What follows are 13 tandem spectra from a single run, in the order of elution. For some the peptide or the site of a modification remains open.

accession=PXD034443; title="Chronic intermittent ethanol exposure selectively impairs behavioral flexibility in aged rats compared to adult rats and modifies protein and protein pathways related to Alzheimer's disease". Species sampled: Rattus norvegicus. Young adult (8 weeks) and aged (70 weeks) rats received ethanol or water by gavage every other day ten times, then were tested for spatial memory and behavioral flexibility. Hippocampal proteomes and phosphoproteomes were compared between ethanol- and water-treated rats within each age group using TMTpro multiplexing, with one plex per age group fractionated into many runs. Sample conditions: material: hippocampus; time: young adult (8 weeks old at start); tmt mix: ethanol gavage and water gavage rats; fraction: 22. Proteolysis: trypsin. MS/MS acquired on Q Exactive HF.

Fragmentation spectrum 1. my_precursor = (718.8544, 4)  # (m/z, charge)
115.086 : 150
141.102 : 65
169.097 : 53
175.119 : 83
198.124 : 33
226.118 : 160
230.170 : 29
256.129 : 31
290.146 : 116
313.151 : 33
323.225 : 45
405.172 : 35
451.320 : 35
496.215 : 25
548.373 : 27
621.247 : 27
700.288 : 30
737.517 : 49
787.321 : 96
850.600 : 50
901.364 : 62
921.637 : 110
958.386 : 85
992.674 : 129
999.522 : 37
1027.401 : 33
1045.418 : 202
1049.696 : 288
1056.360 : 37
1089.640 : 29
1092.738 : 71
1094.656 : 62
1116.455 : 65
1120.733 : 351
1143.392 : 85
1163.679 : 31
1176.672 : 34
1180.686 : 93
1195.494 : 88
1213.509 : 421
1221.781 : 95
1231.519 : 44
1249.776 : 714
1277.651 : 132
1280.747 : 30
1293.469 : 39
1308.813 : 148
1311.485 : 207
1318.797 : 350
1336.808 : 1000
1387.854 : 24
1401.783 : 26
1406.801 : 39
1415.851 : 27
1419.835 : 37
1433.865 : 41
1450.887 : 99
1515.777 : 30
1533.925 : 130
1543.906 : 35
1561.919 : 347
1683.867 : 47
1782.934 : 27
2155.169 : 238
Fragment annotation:
mz,ion
175.12,y(1) +R
290.15,y(2) +D
405.17,y(3) +D
621.25,y(5) +SE
1056.36,y(9)
1143.39,y(10) +S
1311.49,y(12) +PA
737.52,b(1) +(tmtpro)-K(tmtpro)
850.60,b(2) +L
921.64,b(3) +A
992.67,b(4) +A
1049.70,b(5) +G
1120.73,b(6) +A
1249.78,b(7) +E
1336.81,b(8) +S
1433.87,b(9) +P
1561.92,b(10) +Q
700.29,y(6)-18
787.32,y(7)-98
901.36,y(8)-98
958.39,y(9)-98
1045.42,y(10)-98
1116.46,y(11)-98
1213.51,y(12)-98
1293.47,y(12)-18
1318.80,b(8)-18
1415.85,b(9)-18
1543.91,b(10)-18
1092.74,a(6)
1221.78,a(7)
1308.81,a(8)
1533.93,a(10)
141.10,internal PA-28
169.10,internal PA
198.12,internal PQ-28
226.12,internal PQ
256.13,internal PAS
313.15,internal SPQ
Putative IDs:
1. (tmtpro)-K(tmtpro)LAAGAESPQPASGNS(ph)PSEDDR, probability 0.85
Chemical formula: C104[13C]14H193N30[15N]4O46P; Monoisotopic mass: 2871.3897 Da; Error: -0.4 ppm; Share of listed intensity explained: 80%; Backbone bonds with an ion: 16 of 21; Observed mass: 2871.388 Da; Residues the ladder does not order: P11-A12, G14-P17, S18-E19

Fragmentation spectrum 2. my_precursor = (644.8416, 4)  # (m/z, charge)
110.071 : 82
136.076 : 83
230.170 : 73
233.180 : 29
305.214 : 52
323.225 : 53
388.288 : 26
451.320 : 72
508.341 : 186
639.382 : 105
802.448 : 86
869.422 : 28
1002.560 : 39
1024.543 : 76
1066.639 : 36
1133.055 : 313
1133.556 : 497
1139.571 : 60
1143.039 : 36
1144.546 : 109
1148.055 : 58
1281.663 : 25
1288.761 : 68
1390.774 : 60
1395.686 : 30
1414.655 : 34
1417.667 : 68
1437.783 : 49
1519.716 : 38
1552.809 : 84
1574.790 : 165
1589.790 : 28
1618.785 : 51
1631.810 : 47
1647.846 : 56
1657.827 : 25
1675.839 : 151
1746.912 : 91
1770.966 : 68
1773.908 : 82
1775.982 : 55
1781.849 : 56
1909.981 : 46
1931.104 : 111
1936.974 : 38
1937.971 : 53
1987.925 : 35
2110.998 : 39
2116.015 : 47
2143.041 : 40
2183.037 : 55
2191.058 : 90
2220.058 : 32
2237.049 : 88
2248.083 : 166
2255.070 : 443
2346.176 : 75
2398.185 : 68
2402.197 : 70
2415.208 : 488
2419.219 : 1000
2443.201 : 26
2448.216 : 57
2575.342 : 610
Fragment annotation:
mz,ion
451.32,y(1) +K(tmtpro)
508.34,y(2) +G
639.38,y(3) +M
802.45,y(4) +Y
1002.56,y(6) +TV
1139.57,y(7) +D(na)
1066.64,b(4)
1437.78,b(7) +QQD
1574.79,b(8) +D(na)
1675.84,b(9) +T
1937.97,b(11) +VY
1657.83,b(9)-18
1647.85,a(9)
1909.98,a(11)
136.08,Imm-Y
305.21,cleaved tag
Putative IDs:
1. (tmtpro)-AK(tmtpro)EEQQDDTVYMGK(tmtpro), carrying a sodium ion in place of a proton (+21.982 Da) at an undetermined site, probability 0.90
Observed mass: 2575.337 Da

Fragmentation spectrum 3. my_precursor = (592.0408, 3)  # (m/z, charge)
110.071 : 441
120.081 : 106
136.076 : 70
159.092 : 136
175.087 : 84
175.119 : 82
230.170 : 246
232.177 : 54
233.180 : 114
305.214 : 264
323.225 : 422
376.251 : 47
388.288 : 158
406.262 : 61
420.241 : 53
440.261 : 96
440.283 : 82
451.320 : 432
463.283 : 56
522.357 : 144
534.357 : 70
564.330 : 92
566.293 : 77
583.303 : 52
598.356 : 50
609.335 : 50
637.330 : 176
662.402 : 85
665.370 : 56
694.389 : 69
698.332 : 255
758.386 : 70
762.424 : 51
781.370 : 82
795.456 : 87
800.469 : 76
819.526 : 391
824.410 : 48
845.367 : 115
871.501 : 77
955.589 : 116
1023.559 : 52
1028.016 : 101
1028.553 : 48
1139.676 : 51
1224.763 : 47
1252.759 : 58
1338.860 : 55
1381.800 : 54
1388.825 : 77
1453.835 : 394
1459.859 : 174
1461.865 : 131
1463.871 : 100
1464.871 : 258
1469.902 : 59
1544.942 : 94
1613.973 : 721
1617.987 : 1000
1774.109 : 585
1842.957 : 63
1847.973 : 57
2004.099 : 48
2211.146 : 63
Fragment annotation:
mz,ion
451.32,y(1) +K(tmtpro)
522.36,y(2) +A
819.53,y(5) +PSI
1338.86,y(7) +SK(tmtpro)
955.59,b(3) +(tmtpro)-MSK(tmtpro)
1139.68,b(5) +PS
1252.76,b(6) +I
662.40,b(7)^2 +A
1224.76,a(6)
1774.11,prec
305.21,cleaved tag
Putative IDs:
1. (tmtpro)-MSK(tmtpro)PSIAK(tmtpro), probability 0.70
Observed mass: 1773.101 Da

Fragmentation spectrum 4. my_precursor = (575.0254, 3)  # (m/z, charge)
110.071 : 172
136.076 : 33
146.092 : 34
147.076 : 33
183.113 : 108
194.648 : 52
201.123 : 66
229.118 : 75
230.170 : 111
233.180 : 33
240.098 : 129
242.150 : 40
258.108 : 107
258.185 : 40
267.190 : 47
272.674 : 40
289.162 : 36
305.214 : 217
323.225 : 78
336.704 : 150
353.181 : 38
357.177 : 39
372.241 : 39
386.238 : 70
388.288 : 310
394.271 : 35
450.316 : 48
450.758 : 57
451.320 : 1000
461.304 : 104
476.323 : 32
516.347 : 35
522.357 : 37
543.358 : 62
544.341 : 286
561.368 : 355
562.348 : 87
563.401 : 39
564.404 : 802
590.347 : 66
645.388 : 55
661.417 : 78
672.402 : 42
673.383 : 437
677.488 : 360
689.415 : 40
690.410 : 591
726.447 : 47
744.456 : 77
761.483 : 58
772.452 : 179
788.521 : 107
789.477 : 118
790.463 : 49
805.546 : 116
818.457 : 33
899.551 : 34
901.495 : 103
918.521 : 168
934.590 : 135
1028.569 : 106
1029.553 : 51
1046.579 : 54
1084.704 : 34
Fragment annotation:
mz,ion
451.32,y(1) +K(tmtpro)
564.40,y(2) +I
677.49,y(3) +L
805.55,y(4) +Q
934.59,y(5) +E
561.37,b(2) +QK(tmtpro)
690.41,b(3) +E
789.48,b(4) +V
918.52,b(5) +E
1046.58,b(6) +Q
788.52,y(4)-17
543.36,b(2)-18
544.34,b(2)-17
272.67,b(2)-17^2
672.40,b(3)-18
673.38,b(3)-17
336.70,b(3)-18^2
772.45,b(4)-17
386.24,b(4)-18^2
901.50,b(5)-17
450.76,b(5)-18^2
1028.57,b(6)-18
1029.55,b(6)-17
761.48,a(4)
201.12,internal EV-28
229.12,internal EV
240.10,internal EQ-18
242.15,internal QL
258.11,internal EQ
357.18,internal VEQ
562.35,internal K(tmtpro)E
661.42,internal K(tmtpro)EV
790.46,internal K(tmtpro)EVE
305.21,cleaved tag
Putative IDs:
1. QK(tmtpro)EVEQLIK(tmtpro), probability 0.99
Chemical formula: C65[13C]14H137N15[15N]4O22; Monoisotopic mass: 1722.0537 Da; Error: +0.4 ppm; Share of listed intensity explained: 77%; Backbone bonds with an ion: 7 of 8; Observed mass: 1722.054 Da; Residues the ladder does not order: Q1-K2

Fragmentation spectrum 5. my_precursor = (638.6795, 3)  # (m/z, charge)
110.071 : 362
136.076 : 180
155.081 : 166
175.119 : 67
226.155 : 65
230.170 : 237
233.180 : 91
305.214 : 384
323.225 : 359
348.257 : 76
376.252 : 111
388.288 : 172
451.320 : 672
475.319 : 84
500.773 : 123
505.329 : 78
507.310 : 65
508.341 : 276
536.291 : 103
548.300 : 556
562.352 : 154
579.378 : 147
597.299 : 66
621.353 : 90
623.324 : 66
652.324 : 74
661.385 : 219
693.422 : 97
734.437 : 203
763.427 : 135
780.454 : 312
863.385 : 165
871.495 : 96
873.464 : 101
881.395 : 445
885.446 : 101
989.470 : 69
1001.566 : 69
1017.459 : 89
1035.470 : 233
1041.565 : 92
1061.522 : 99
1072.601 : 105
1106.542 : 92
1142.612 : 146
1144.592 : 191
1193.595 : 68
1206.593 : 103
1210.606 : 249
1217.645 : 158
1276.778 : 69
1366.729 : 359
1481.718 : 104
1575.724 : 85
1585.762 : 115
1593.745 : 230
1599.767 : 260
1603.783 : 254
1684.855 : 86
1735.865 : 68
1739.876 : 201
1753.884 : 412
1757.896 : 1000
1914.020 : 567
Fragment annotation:
mz,ion
451.32,y(1) +K(tmtpro)
1041.57,y(5)
1366.73,y(8) +LPD
376.25,b(1) +(tmtpro)-A
548.30,b(3) +GD
661.39,b(4) +L
873.46,b(6) +PD
1144.59,b(8) +RD
623.32,b(9)^2 +T
348.26,a(1)
1914.02,prec
305.21,cleaved tag
Putative IDs:
1. (tmtpro)-AGDLPDRDTW(diox)K(tmtpro), probability 0.90
Chemical formula: C71[13C]14H134N18[15N]4O27; Monoisotopic mass: 1913.0140 Da; Error: +1.4 ppm; Share of listed intensity explained: 28%; Backbone bonds with an ion: 7 of 10; Observed mass: 1913.017 Da; Residues the ladder does not order: G2-D3, P5-D6, R7-D8

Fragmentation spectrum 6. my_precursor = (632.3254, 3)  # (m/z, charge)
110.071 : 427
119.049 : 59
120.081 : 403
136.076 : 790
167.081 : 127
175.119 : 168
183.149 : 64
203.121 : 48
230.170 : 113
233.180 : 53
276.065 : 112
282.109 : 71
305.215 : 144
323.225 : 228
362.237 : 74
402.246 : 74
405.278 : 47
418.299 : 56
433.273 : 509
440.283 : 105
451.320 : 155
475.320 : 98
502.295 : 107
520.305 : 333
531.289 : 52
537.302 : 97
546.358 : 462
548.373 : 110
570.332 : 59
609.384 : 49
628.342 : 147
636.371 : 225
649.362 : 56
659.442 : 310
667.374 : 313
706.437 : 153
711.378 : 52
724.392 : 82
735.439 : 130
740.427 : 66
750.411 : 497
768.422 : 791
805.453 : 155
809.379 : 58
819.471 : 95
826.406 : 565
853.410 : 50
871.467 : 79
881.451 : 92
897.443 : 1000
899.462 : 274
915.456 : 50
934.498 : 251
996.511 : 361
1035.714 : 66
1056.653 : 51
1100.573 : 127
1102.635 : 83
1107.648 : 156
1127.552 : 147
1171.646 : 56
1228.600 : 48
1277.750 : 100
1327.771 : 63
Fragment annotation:
mz,ion
175.12,y(1) +R
402.25,y(3) +NL
531.29,y(4) +E
628.34,y(5) +P
711.38,y(6) +T(-h2o)
826.41,y(7) +D
897.44,y(8) +A
996.51,y(9) +V
1127.55,y(10) +M
1228.60,y(11) +T
433.27,b(1) +(tmtpro)-Q
520.31,b(2) +S
667.37,b(3) +F
768.42,b(4) +T
899.46,b(5) +M
809.38,y(7)-17
502.30,b(2)-18
649.36,b(3)-18
750.41,b(4)-18
881.45,b(5)-18
405.28,a(1)
740.43,a(4)
871.47,a(5)
120.08,Imm-F
305.22,cleaved tag
Putative IDs:
1. (tmtpro)-QSFTMVADT(-h2o)PENLR, probability 0.80
2. (tmtpro)-QSFTMVAD(-h2o)TPENLR, probability 0.05
Observed mass: 1893.954 Da

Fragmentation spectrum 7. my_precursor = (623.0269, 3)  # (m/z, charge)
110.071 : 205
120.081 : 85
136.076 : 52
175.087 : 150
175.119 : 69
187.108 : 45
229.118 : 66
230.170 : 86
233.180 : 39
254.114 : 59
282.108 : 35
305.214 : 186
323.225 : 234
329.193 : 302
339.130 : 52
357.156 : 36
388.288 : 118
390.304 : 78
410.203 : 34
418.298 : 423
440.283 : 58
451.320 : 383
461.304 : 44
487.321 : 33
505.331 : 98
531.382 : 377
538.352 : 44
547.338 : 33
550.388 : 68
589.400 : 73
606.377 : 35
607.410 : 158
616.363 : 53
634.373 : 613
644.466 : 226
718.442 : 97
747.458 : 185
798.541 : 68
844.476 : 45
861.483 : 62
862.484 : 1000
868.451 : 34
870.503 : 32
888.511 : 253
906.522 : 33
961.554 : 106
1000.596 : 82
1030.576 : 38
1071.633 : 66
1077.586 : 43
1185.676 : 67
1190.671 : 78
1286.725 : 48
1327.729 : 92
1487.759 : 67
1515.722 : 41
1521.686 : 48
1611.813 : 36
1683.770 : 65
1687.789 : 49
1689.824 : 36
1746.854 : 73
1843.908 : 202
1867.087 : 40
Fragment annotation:
mz,ion
451.32,y(1) +K(tmtpro)
550.39,y(2) +V
607.41,y(3) +G
906.52,y(6) +ST(-h2o)E
418.30,b(1) +(tmtpro)-L
505.33,b(2) +S
634.37,b(3) +E
747.46,b(4) +I
862.48,b(5) +D
961.55,b(6) +V
589.40,y(3)-18
718.44,y(4)-18
888.51,y(6)-18
487.32,b(2)-18
616.36,b(3)-18
844.48,b(5)-18
1030.58,b(7)-18
390.30,a(1)
606.38,a(3)
187.11,internal VS
229.12,internal ID
305.21,cleaved tag
Putative IDs:
1. (tmtpro)-LSEIDVST(-h2o)EGVK(tmtpro), probability 0.35
2. (tmtpro)-LSEIDVS(-h2o)TEGVK(tmtpro), probability 0.30
3. (tmtpro)-LSEIDVSTE(-h2o)GVK(tmtpro), probability 0.20
Observed mass: 1866.059 Da

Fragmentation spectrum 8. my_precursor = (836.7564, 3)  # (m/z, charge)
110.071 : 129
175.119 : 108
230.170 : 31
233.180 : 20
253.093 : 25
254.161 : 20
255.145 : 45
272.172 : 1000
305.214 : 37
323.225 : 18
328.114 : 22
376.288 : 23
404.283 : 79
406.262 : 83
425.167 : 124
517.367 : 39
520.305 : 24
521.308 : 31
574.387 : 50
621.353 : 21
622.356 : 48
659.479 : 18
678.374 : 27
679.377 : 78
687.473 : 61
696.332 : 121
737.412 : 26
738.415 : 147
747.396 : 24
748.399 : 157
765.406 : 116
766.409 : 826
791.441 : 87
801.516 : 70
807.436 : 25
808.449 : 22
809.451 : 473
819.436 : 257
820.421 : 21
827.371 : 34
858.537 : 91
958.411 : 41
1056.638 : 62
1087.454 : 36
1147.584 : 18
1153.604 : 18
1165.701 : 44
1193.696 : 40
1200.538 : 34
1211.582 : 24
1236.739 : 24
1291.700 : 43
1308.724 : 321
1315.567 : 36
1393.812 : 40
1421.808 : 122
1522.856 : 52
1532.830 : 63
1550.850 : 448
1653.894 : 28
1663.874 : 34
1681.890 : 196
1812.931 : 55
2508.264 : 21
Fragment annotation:
mz,ion
175.12,y(1) +R
272.17,y(2) +P
696.33,y(6)
827.37,y(7) +M
958.41,y(8) +M
1087.45,y(9) +E
1200.54,y(10) +L
1315.57,y(11) +D
404.28,b(1) +(tmtpro)-V
517.37,b(2) +I
574.39,b(3) +G
687.47,b(4) +L
801.52,b(5) +N
858.54,b(6) +G
1056.64,b(8) +PT
1193.70,b(9) +H
1308.72,b(10) +D
1421.81,b(11) +L
1550.85,b(12) +E
1681.89,b(13) +M
1812.93,b(14) +M
254.16,y(2)-18
255.15,y(2)-17
1291.70,b(10)-17
1532.83,b(12)-18
1663.87,b(13)-18
376.29,a(1)
659.48,a(4)
1165.70,a(9)
1393.81,a(11)
1522.86,a(12)
1653.89,a(13)
2508.26,prec
253.09,internal HD
328.11,internal PDD
425.17,internal PPDD
110.07,Imm-H
305.21,cleaved tag
Putative IDs:
1. (tmtpro)-VIGLNGPTHDLEMMPPDDPR, probability 0.99
Chemical formula: C102[13C]7H175N27[15N]2O34S2; Monoisotopic mass: 2507.2473 Da; Error: +0.0 ppm; Share of listed intensity explained: 59%; Backbone bonds with an ion: 15 of 19; Observed mass: 2507.247 Da; Residues the ladder does not order: P7-T8, P15-D18

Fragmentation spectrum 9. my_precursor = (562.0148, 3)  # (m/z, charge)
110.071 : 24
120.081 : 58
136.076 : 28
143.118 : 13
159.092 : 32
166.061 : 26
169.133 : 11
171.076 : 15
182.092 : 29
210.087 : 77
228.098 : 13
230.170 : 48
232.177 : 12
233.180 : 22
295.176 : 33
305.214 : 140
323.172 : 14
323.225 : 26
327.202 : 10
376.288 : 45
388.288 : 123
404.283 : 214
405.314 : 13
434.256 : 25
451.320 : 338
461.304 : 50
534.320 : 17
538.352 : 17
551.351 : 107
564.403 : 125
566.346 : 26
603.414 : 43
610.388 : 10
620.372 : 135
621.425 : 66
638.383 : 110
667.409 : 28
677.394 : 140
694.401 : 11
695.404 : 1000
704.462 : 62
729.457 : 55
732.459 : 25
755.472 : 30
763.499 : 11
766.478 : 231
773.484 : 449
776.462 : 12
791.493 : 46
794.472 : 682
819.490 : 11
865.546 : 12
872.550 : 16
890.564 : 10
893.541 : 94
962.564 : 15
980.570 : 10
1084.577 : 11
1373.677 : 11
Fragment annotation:
mz,ion
451.32,y(1) +K(tmtpro)
564.40,y(2) +L
621.43,y(3) +G
704.46,y(4) +T(-h2o)
791.49,y(5) +S
890.56,y(6) +V
404.28,b(1) +(tmtpro)-V
551.35,b(2) +F
638.38,b(3) +S
695.40,b(4) +G
794.47,b(5) +V
893.54,b(6) +V
980.57,b(7) +S
603.41,y(3)-18
773.48,y(5)-18
872.55,y(6)-18
620.37,b(3)-18
677.39,b(4)-18
776.46,b(5)-18
962.56,b(7)-18
376.29,a(1)
610.39,a(3)
667.41,a(4)
766.48,a(5)
865.55,a(6)
171.08,internal ST(-h2o)
210.09,internal ST(-h2o)G-18
228.10,internal ST(-h2o)G
120.08,Imm-F
305.21,cleaved tag
Putative IDs:
1. (tmtpro)-VFSGVVST(-h2o)GLK(tmtpro), probability 0.90
Chemical formula: C66[13C]14H132N14[15N]4O20; Monoisotopic mass: 1683.0216 Da; Error: +0.6 ppm; Share of listed intensity explained: 85%; Backbone bonds with an ion: 10 of 10; Observed mass: 1683.023 Da; Residues the ladder does not order: none

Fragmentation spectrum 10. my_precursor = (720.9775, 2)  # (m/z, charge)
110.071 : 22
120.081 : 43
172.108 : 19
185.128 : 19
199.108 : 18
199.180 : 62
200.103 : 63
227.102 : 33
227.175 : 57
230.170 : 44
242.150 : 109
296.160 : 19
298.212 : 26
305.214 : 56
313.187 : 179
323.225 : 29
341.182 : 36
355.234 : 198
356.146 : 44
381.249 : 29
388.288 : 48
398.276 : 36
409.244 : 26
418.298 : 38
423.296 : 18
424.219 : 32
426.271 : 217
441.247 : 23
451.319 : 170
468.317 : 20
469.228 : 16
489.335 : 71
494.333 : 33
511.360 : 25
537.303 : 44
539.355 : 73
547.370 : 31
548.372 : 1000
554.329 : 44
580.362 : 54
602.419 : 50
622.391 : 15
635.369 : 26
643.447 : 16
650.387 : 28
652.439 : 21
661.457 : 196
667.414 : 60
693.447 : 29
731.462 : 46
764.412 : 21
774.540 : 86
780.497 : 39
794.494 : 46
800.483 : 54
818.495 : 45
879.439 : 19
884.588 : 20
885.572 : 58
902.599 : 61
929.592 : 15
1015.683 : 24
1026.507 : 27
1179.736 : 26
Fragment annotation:
mz,ion
451.32,y(1) +K(tmtpro)
548.37,y(2) +P
661.46,y(3) +L
774.54,y(4) +L
902.60,y(5) +Q
1015.68,y(6) +I
227.18,b(2) +IL
355.23,b(3) +Q
426.27,b(4) +A
539.36,b(5) +I
667.41,b(6) +Q
780.50,b(7) +L
643.45,y(3)-18
885.57,y(5)-17
409.24,b(4)-17
650.39,b(6)-17
199.18,a(2)
398.28,a(4)
511.36,a(5)
172.11,internal QA-28
185.13,internal AI
200.10,internal QA
242.15,internal LQ
313.19,internal LQA
441.25,internal QAIQ
468.32,internal IQLL
305.21,cleaved tag
Putative IDs:
1. ILQAIQLLPK(tmtpro), probability 0.99
Chemical formula: C62[13C]7H122N14[15N]2O16; Monoisotopic mass: 1439.9400 Da; Error: +0.3 ppm; Share of listed intensity explained: 70%; Backbone bonds with an ion: 8 of 9; Observed mass: 1439.940 Da; Residues the ladder does not order: none

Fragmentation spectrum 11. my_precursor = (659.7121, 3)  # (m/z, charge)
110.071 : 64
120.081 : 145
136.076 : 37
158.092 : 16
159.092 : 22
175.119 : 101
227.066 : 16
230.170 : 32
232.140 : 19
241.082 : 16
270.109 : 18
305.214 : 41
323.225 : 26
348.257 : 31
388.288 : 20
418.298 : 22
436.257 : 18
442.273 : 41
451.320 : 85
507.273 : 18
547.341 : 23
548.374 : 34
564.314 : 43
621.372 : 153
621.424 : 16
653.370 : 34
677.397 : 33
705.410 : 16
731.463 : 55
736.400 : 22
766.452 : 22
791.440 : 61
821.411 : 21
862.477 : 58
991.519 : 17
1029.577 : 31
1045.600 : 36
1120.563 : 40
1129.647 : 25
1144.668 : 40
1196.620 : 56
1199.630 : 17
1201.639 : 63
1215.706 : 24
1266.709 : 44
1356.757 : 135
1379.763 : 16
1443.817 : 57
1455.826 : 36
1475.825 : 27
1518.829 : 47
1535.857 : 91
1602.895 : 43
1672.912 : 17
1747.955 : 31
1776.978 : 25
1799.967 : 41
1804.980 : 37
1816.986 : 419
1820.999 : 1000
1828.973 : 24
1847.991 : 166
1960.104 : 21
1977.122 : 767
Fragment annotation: no ion series assigned
Putative IDs: unknown
Observed mass: 1976.114 Da

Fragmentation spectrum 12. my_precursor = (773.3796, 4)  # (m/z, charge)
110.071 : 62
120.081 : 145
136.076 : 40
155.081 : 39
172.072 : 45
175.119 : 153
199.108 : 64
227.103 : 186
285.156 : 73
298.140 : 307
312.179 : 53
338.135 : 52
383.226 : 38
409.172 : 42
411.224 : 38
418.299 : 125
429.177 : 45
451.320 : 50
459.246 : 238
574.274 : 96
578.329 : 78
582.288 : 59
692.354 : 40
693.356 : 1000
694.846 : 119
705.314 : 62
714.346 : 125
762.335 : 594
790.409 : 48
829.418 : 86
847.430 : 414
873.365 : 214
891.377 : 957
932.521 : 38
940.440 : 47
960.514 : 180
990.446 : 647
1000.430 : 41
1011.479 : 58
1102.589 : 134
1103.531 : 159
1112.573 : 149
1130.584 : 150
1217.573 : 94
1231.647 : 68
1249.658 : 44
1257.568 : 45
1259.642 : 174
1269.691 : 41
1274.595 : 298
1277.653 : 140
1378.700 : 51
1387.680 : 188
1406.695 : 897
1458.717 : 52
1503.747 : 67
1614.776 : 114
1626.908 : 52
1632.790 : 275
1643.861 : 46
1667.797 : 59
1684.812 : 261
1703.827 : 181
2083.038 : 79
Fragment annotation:
mz,ion
175.12,y(1) +R
312.18,y(2) +H
459.25,y(3) +F
574.27,y(4) +D
705.31,y(5) +M
762.34,y(6) +G
891.38,y(7) +E
990.45,y(8) +V
1103.53,y(9) +L
1217.57,y(10) +N
1274.60,y(11) +G
1387.68,y(12) +L
1458.72,y(13) +A
1684.81,y(15) +PE
418.30,b(1) +(tmtpro)-I
578.33,b(2) +C(cam)
693.36,b(3) +D
790.41,b(4) +P
847.43,b(5) +G
960.51,b(6) +L
1130.58,b(8) +T(-h2o)S
1277.65,b(9) +F
1406.70,b(10) +E
1503.75,b(11) +P
1632.79,b(12) +E
1703.83,b(13) +A
873.37,y(7)-18
1257.57,y(11)-17
1667.80,y(15)-17
829.42,b(5)-18
1112.57,b(8)-18
1259.64,b(9)-18
1614.78,b(12)-18
2083.04,b(17)-18
932.52,a(6)
1102.59,a(8)
1249.66,a(9)
1378.70,a(10)
155.08,internal PG
172.07,internal GN
199.11,internal EP-28
227.10,internal EP
285.16,internal LGN
298.14,internal PEA
411.22,internal PEAL
582.29,internal PEALGN
110.07,Imm-H
120.08,Imm-F
Putative IDs:
1. (tmtpro)-IC(cam)DPGLT(-h2o)SFEPEALGNLVEGMDFHR, probability 0.45
2. (tmtpro)-IC(cam)DPGLTS(-h2o)FEPEALGNLVEGMDFHR, probability 0.45
Observed mass: 3089.489 Da

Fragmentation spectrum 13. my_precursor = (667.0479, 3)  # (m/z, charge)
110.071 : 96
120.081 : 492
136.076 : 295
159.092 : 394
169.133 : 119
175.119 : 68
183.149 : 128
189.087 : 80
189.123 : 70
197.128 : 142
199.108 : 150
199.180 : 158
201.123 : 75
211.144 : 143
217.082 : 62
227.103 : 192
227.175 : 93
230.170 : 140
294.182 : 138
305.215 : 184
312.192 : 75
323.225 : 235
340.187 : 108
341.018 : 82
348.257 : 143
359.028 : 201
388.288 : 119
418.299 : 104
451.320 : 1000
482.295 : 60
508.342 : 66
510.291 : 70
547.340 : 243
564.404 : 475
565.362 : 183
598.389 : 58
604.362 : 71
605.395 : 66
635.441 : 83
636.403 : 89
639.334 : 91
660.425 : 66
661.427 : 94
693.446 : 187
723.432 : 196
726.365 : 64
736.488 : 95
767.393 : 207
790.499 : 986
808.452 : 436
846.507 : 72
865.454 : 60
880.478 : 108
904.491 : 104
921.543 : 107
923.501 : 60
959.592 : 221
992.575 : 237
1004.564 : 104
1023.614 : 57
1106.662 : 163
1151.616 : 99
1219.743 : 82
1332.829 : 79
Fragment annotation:
mz,ion
451.32,y(1) +K(tmtpro)
564.40,y(2) +L
693.45,y(3) +E
790.50,y(4) +P
217.08,b(2) +DT
726.37,b(7)
189.09,a(2)
294.18,internal TPL-18
312.19,internal TPL
340.19,internal PLE
510.29,internal PLEGL
639.33,internal PLEGLE
305.22,cleaved tag
Putative IDs:
1. DTPLEGLEQLLPELK(tmtpro), probability 0.90
Chemical formula: C84[13C]7H152N18[15N]2O29; Monoisotopic mass: 1998.1210 Da; Error: +0.5 ppm; Share of listed intensity explained: 33%; Backbone bonds with an ion: 6 of 14; Observed mass: 1998.122 Da; Residues the ladder does not order: D1-T2, P3-L7, E8-L11